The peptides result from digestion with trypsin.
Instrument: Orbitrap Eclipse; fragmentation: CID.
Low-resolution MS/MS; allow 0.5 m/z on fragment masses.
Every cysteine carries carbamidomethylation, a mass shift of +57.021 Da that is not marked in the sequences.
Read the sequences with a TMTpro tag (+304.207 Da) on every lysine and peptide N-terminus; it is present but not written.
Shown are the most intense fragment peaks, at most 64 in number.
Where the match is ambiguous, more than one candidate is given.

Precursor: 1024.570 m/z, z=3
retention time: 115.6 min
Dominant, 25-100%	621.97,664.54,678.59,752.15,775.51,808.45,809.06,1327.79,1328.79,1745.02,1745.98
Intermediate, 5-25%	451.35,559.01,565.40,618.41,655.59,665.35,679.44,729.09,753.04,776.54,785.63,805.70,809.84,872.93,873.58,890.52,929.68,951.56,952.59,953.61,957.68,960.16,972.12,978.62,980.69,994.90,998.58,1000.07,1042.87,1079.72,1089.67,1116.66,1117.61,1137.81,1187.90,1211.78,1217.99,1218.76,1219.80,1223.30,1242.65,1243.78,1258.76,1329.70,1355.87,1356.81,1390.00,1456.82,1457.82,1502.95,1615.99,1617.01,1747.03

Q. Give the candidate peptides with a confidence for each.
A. SIIYGLQYLFLEPNPEDPLNK
Certainty: very strong

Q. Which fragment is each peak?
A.
y1 451.35
y7^2 559.01
y2 565.40
b3 618.41
b8^2 621.97
y9^2 664.54
y3 678.59
y3 iso1 679.44
y10^2 729.09
b10^2 752.15
y4 775.51
y4 iso1 776.54
y11^2 785.63
b11^2 808.45
b12^2 872.93
y5 890.52
b6 951.56
b14^2 978.62
b7 1079.72
y7 1116.66
y18-H2O^2 1218.76
b8 1242.65
b8 iso1 1243.78
y9 1327.79
y9 iso1 1328.79
b9 1355.87
b9 iso1 1356.81
y10 1456.82
y10 iso1 1457.82
b10 1502.95
b11 1615.99
b11 iso1 1617.01
b12 1745.02
b12 iso1 1745.98

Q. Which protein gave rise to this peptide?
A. NEDD8-conjugating enzyme Ubc12 (UBE2M, P61081), residues 127 to 147.

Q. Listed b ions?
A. b3, b6, b7, b8, b9, b10, b11, b12 and b14.